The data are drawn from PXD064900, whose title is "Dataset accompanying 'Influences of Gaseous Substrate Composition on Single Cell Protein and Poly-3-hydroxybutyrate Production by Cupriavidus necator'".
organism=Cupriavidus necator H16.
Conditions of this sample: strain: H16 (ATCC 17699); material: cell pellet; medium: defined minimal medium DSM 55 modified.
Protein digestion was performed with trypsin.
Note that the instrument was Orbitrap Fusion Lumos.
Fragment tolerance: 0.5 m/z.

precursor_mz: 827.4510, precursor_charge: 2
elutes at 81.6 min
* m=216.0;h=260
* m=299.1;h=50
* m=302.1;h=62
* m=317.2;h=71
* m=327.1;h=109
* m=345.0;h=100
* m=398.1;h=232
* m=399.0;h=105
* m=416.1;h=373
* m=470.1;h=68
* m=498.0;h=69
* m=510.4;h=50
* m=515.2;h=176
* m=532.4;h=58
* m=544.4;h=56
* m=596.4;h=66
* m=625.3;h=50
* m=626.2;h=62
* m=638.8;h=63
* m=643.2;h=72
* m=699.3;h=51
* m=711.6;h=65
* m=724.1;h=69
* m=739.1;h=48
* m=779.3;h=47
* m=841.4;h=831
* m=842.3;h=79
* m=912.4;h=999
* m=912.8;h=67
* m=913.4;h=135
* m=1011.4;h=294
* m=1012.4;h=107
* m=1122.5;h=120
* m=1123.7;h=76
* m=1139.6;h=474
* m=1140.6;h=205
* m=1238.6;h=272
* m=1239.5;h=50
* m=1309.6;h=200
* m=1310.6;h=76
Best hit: NTEAVQVAPNTLVAAR
Estimated confidence: 0.99
Modified residues: none; Elemental formula: C70H120N22O24; Theoretical neutral mass: 1652.8846 Da; Explained intensity: 82%; Backbone bonds with an ion: 7 of 15; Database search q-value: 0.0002; Source protein: Periplasmic chaperone PpiD (H16_A1499, Q0KBJ0); Location: 471-486; Taxon: Cupriavidus necator
What each peak is:
- b_2+, 216.0
- y_3-H2O+, 299.1
- b_3-H2O+, 327.1
- b_3+, 345.0
- b_4-H2O+ or y_4-H2O+, 398.1
- b_4+ or y_4+, 416.1
- b_5+, 515.2
- b_6-H2O+, 625.3
- b_6-NH3+, 626.2
- b_6+, 643.2
- y_8+, 841.4
- y_8+ M+1, 842.3
- y_9+, 912.4
- y_10+, 1011.4
- y_10+ M+1, 1012.4
- y_11-NH3+, 1122.5
- y_11-NH3+ M+1, 1123.7
- y_11+, 1139.6
- y_11+ M+1, 1140.6
- y_12+, 1238.6
- y_12+ M+1, 1239.5
- y_13+, 1309.6
- y_13+ M+1, 1310.6